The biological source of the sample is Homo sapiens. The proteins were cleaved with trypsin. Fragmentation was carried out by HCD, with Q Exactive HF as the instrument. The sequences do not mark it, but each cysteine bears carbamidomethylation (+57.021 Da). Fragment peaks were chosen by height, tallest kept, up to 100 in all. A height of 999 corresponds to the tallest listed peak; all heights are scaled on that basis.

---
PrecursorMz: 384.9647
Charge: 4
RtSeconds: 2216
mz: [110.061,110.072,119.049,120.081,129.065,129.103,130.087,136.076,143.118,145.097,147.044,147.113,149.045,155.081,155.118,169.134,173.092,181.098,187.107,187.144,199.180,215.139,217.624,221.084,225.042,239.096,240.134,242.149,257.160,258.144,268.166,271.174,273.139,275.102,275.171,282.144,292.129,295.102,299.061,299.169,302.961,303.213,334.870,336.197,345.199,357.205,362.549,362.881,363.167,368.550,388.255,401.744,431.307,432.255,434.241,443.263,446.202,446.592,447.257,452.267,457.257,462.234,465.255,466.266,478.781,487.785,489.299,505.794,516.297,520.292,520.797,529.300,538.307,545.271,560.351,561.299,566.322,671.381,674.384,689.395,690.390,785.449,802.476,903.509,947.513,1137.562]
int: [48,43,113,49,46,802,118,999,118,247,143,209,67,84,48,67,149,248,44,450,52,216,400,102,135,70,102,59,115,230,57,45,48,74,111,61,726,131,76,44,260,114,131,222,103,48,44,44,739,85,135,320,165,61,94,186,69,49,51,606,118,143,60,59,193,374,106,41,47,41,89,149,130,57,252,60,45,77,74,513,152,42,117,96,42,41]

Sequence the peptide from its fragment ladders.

The precursor sits at m/z 384.9647 with charge 4+, so the neutral mass is 1535.830 Da.

y ions, from the C-terminus, starting at water plus a proton (19.018):
y1 147.113: +128.095 = K
y2 303.213: +156.100 = R
y3 431.307: +128.094 = K
y4 560.351: +129.044 = E
y5 689.395: +129.044 = E
y6 802.476: +113.081 = L/I
From: last y ion; to: whole peptide (MH+); difference: 734.36 = residues left unassigned

b ladder as read from the N-terminus, with a proton (1.007) as the base:
b2 292.129: +291.122 = possibly Q + Y (order not shown)
b3 363.167: +71.038 = A
b4 462.234: +99.067 = V

Between the cleavages of b 462.234 and y 802.476, by the precursor mass: 273.13 = possibly C(+57.02) + L/I (order not shown)

From these steps alone: <291.122>AV<273.13>LEEKRK. L stands for leucine or isoleucine, which have the same mass.

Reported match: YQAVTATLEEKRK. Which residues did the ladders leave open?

291.122: YQ, 291.122 by calculation
273.13: TAT, 273.132 by calculation
Calculated mass 1535.831 Da; observed 1535.830 Da.

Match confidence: firm
Fragment assignments:
129.103: y1-H2O
130.087: y1-NH3
136.076: imm Y
145.097: TA-CO internal
147.113: y1
155.081: TA-H2O internal
173.092: TA internal
187.144: TL-CO internal
215.139: TL internal
240.134: EK-H2O internal
258.144: EK internal
268.166: y6^3
275.102: b2-NH3
292.129: b2
299.169: QAV internal
303.213: y2
336.197: y5-H2O^2
345.199: y5^2
363.167: b3
401.744: y6^2
431.307: y3
434.241: a4
443.263: y7-H2O^2
452.267: y7^2
462.234: b4
478.781: y8-H2O^2
487.785: y8^2
529.300: y9-H2O^2
538.307: y9^2
545.271: b5-H2O
560.351: y4
671.381: y5-H2O
689.395: y5
785.449: y6-NH3
802.476: y6